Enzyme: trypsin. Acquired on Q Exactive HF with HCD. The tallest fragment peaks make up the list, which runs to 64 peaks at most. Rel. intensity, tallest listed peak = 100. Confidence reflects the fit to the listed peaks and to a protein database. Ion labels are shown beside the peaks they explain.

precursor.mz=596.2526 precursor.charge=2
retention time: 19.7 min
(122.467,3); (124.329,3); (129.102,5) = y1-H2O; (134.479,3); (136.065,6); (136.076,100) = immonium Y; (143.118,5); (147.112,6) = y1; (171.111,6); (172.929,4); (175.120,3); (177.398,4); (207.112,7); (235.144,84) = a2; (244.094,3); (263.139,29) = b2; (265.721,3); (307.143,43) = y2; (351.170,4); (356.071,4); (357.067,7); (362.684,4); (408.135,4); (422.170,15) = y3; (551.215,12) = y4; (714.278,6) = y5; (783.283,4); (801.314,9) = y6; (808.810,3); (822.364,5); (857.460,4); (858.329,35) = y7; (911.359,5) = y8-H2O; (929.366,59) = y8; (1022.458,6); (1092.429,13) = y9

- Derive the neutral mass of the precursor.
  Multiplying (m/z − 1.00728) by 2 gives a neutral mass of 1190.491 Da.

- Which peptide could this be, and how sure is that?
  VYAGSYEDC(+57.02)K
Confidence: 0.99
Other candidates: none